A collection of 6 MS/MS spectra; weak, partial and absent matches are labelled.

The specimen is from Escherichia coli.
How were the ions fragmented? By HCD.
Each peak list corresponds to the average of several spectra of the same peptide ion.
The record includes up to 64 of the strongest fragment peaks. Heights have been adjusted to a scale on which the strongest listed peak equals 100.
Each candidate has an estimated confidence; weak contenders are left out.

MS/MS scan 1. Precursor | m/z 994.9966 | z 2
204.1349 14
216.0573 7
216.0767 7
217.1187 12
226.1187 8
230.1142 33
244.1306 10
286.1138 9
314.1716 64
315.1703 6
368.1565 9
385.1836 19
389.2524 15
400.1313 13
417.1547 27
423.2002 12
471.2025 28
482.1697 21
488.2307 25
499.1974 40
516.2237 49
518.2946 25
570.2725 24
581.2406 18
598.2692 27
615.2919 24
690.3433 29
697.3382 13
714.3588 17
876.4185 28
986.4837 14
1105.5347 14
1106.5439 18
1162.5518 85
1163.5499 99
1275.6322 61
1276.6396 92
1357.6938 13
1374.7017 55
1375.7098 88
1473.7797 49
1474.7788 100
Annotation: 204.1349 is y2 +GK, 389.2524 is y4 +GK, 518.2946 is y5 +E, 690.3433 is y7 +GD, 876.4185 is y8 +W, 1105.5347 is y10 +TQ, 1162.5518 is y11 +G, 1275.6322 is y12 +L, 1374.7017 is y13 +V, 1473.7797 is y14 +V, 417.1547 is b4, 516.2237 is b5 +V, 615.2919 is b6 +V, 714.3588 is b7 +V, 400.1313 is b4-NH3, 499.1974 is b5-NH3, 598.2692 is b6-NH3, 697.3382 is b7-NH3, 488.2307 is a5, 986.4837 is prec-NH3++, 230.1142 is internal TQ, 286.1138 is internal GNN, 315.1703 is internal EGK, 385.1836 is internal GNNV, 1106.5439 is y10 isotope, 1163.5499 is y11 isotope, 1276.6396 is y12 isotope, 1375.7098 is y13 isotope
Match: MGNNVVVLGTQWGDEGKGK
Reliability: confident, 99%
Other contenders: -
Chemical formula: C85H137N25O28S
Share of listed intensity explained: 75%
Protein's organism: Escherichia coli

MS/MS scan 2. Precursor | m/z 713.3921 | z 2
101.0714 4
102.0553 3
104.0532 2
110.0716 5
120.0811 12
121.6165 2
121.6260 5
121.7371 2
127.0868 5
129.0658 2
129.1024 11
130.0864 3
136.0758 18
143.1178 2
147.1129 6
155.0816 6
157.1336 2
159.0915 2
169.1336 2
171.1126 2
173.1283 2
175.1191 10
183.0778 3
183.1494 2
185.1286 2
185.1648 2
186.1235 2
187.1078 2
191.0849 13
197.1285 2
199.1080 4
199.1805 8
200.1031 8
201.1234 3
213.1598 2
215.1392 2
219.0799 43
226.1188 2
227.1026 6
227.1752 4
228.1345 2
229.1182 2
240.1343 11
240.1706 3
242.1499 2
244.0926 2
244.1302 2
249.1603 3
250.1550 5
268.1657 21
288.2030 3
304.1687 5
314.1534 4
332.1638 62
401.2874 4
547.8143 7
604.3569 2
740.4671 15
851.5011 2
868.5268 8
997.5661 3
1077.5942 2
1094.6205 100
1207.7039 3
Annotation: 175.1191 is y1 +R, 288.2030 is y2 +L, 401.2874 is y3 +I, 740.4671 is y6 +PLE, 868.5268 is y7 +Q, 997.5661 is y8 +E, 1094.6205 is y9 +P, 547.8143 is y9++, 1207.7039 is y10 +I, 604.3569 is y10++, 219.0799 is b2 +M[Oxidation]A, 332.1638 is b3 +I, 851.5011 is y7-NH3, 1077.5942 is y9-NH3, 155.0816 is b2-CH4SO, 268.1657 is b3-CH4SO, 314.1534 is b3-H2O, 191.0849 is a2, 304.1687 is a3, 157.1336 is internal AI-CO, 185.1286 is internal AI, 199.1080 is internal PE-CO, 199.1805 is internal IL-CO, 226.1188 is internal QP, 227.1026 is internal PE, 227.1752 is internal IL, 101.0714 is immonium Q, 102.0553 is immonium E, 104.0532 is immonium M
Match: M[Oxidation]AIPEQPLEILR
Reliability: confident, 99%
Other contenders: -
Chemical formula: C63H108N16O19S
Share of listed intensity explained: 71%
Protein's organism: Escherichia coli

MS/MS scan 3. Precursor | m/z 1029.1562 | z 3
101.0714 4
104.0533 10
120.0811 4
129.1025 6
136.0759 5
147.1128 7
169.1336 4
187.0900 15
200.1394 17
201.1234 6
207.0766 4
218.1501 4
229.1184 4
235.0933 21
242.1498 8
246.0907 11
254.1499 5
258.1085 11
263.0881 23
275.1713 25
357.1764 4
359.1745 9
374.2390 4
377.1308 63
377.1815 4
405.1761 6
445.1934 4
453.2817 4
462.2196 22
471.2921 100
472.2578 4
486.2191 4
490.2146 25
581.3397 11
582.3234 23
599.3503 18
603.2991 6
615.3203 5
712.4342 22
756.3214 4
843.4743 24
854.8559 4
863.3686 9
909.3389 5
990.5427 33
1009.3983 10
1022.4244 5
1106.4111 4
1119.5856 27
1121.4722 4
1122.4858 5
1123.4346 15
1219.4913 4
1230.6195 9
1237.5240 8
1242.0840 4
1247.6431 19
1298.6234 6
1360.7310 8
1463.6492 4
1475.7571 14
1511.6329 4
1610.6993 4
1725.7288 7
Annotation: 147.1128 is y1 +K, 218.1501 is y2 +A, 275.1713 is y3 +G, 374.2390 is y4 +V, 471.2921 is y5 +P, 599.3503 is y6 +Q, 712.4342 is y7 +I, 843.4743 is y8 +M, 990.5427 is y9 +F, 1119.5856 is y10 +E, 1247.6431 is y11 +Q, 1360.7310 is y12 +I, 1475.7571 is y13 +D, 1242.0840 is y23++, 1298.6234 is y24++ +I, 263.0881 is b2 +MM, 377.1308 is b3 +N, 490.2146 is b4 +I, 603.2991 is b5 +I, 1511.6329 is b14, 756.3214 is b14++, 1610.6993 is b15 +V, 1725.7288 is b16 +D, 863.3686 is b16++, 129.1025 is y1-H2O, 200.1394 is y2-H2O, 201.1234 is y2-NH3, 582.3234 is y6-NH3, 1230.6195 is y11-NH3, 615.3203 is y11-H2O++, 854.8559 is b16-NH3++, 235.0933 is a2, 462.2196 is a4, 229.1184 is internal DI, 242.1498 is internal IQ, 246.0907 is internal MN, 254.1499 is internal PVG, 258.1085 is internal QE, 357.1764 is internal DIQ, 359.1745 is internal MNI, 405.1761 is internal QEF, 472.2578 is internal MNII, 486.2191 is internal DIQE, 101.0714 is immonium Q, 104.0533 is immonium M, 120.0811 is immonium F
Match: MMNIINGGEHADNNVDIQEFMIQPVGAK
Reliability: confident, 99%
Other contenders: -
Chemical formula: C131H209N37O43S3
Share of listed intensity explained: 85%
Protein's organism: Escherichia coli

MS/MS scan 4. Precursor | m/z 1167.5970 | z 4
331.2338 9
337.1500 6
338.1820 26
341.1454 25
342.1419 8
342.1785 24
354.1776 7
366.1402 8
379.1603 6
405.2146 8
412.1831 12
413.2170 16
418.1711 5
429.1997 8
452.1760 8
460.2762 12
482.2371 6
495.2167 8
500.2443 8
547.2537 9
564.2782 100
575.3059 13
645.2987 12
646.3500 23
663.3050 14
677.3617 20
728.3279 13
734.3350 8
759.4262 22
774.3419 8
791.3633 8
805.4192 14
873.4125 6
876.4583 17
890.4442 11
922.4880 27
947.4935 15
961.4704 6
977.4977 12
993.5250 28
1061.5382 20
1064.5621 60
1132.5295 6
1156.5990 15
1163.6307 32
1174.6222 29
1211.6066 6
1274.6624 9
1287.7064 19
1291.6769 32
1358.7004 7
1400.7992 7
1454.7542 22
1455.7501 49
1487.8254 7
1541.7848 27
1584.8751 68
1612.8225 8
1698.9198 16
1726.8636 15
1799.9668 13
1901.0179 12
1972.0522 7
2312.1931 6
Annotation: 338.1820 is y2 +YR, 564.2782 is y4 +PE, 677.3617 is y5 +I, 805.4192 is y6 +Q, 876.4583 is y7 +A, 947.4935 is y8 +A, 1061.5382 is y9 +N, 1174.6222 is y10 +L, 1287.7064 is y11 +I, 1400.7992 is y12 +L, 1487.8254 is y13 +S, 1584.8751 is y14 +P, 1698.9198 is y15 +N, 1799.9668 is y16 +T, 1901.0179 is y17 +T, 1972.0522 is y18 +A, 2312.1931 is y21 +PQD, 1156.5990 is y21++, 1358.7004 is y24++ +LYQ, 547.2537 is y4-NH3, 341.1454 is internal PQD, 354.1776 is internal QPQ, 405.2146 is internal LYQ, 412.1831 is internal PQDA
Match: LR[Deamidated]QYTTVVADTGDIAAM[Oxidation]KLYQPQDATTNPSLILNAAQIPEYR
Reliability: tentative, 50%
Other contenders: LRQ[Deamidated]YTTVVADTGDIAAM[Oxidation]KLYQPQDATTNPSLILNAAQIPEYR, doubtful, 20%; LRQYTTVVADTGDIAAM[Oxidation]KLYQ[Deamidated]PQDATTNPSLILNAAQIPEYR, doubtful, 10%
These differ only in where the modification sits.
Protein's organism: Escherichia coli

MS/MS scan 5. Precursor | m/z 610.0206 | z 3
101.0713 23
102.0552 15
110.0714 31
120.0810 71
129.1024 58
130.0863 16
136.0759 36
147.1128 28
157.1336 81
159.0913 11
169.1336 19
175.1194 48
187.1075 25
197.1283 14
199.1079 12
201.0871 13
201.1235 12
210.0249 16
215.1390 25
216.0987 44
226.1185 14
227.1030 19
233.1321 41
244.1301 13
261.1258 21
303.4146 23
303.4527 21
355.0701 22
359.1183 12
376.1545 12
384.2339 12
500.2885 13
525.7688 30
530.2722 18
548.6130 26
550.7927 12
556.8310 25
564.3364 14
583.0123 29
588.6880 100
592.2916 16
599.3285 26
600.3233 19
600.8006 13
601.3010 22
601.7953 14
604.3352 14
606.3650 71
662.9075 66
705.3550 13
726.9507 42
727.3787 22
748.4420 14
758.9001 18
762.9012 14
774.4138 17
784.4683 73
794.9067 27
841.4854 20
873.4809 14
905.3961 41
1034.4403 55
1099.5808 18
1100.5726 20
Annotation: 175.1194 is y1 +R, 500.2885 is y9++, 556.8310 is y10++ +I, 606.3650 is y11++ +V, 662.9075 is y12++ +I, 726.9507 is y13++ +K, 784.4683 is y14++ +D, 261.1258 is b2 +M[Oxidation]L, 376.1545 is b3 +D, 197.1283 is b2-CH4SO, 599.3285 is b5-H2O, 233.1321 is a2, 588.6880 is prec-CH4SO+++, 102.0552 is immonium E, 600.3233 is b5-H2O isotope
Match: M[Oxidation]LDKIVIANRGEIALR
Reliability: fairly confident, 90%
Other contenders: -
Chemical formula: C79H142N24O23S
Share of listed intensity explained: 34%
Protein's organism: Escherichia coli

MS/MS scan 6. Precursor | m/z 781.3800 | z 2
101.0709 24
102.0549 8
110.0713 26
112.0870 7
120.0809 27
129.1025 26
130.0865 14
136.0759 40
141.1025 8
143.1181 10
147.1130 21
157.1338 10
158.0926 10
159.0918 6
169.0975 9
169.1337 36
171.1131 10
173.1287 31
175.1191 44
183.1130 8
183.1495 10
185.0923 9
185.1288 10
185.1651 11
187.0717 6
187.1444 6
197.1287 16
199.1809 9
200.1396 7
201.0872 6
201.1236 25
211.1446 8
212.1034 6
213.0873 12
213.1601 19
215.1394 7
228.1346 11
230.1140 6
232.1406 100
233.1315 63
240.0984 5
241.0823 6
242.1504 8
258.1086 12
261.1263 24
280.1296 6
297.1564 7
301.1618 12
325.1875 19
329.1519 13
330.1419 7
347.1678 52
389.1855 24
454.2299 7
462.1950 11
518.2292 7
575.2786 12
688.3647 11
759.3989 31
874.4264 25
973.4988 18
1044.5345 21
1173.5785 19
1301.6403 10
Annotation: 175.1191 is y1 +R, 232.1406 is y2 +G, 347.1678 is y3 +N[Deamidated], 462.1950 is y4 +D, 575.2786 is y5 +L, 688.3647 is y6 +L, 759.3989 is y7 +A, 973.4988 is y9 +VD, 1044.5345 is y10 +A, 1173.5785 is y11 +E, 1301.6403 is y12 +Q, 261.1263 is b2 +M[Oxidation]L, 389.1855 is b3 +Q, 518.2292 is b4 +E, 158.0926 is y1-NH3, 329.1519 is y3-H2O, 330.1419 is y3-NH3, 197.1287 is b2-CH4SO, 325.1875 is b3-CH4SO, 454.2299 is b4-CH4SO, 233.1315 is a2, 143.1181 is internal AV-CO, 157.1338 is internal AL-CO, 171.1131 is internal AV, 185.1288 is internal AL, 187.0717 is internal DA, 201.0872 is internal EA, 230.1140 is internal QE-CO, 240.0984 is internal QE-H2O, 242.1504 is internal LQ, 258.1086 is internal QE, 101.0709 is immonium Q, 102.0549 is immonium E, 112.0870 is immonium R-NH3
Match: M[Oxidation]LQEAVDALLDN[Deamidated]GR
Reliability: confident, 99%
Other contenders: -
Chemical formula: C64H108N18O25S
Share of listed intensity explained: 59%
Protein's organism: Escherichia coli